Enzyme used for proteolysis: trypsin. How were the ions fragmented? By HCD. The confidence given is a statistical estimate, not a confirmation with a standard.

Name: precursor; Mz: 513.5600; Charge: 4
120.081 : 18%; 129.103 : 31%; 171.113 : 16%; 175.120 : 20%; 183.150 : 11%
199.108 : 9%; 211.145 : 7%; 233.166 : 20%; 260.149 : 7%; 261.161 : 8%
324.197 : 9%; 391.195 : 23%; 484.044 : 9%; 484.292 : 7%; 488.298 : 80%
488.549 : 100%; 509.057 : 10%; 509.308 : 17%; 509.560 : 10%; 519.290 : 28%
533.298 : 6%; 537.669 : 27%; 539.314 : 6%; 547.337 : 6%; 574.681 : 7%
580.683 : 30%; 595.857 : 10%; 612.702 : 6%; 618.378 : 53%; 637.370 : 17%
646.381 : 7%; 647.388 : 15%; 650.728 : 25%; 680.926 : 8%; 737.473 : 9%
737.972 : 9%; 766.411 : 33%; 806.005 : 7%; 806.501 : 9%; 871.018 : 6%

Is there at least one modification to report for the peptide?
No, none to report.

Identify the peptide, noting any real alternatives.
TPLEHIFRAILIKKTDR (99%)

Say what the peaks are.
Imm-F at 120.08, a2 at 171.11, y1 at 175.12, PL-CO internal at 183.15, b2 at 199.11, PL internal at 211.15, IF-CO internal at 233.17, y4^2 at 260.15, IF internal at 261.16, y5^2 at 324.20, y3 at 391.20, y16^4 at 488.30, y16^4 iso1 at 488.55, parent-H2O^4 at 509.06, parent-NH3^4 at 509.31, parent-NH3^4 iso1 at 509.56, y4 at 519.29, b9^2 at 533.30, y13^3 at 537.67, y14^3 at 580.68, y15^3 at 618.38, b11-H2O^2 at 637.37, b11^2 at 646.38, y5 at 647.39, y16^3 at 650.73, y11^2 at 680.93, y12^2 at 737.47, y12^2 iso1 at 737.97, y13^2 at 806.01, y13^2 iso1 at 806.50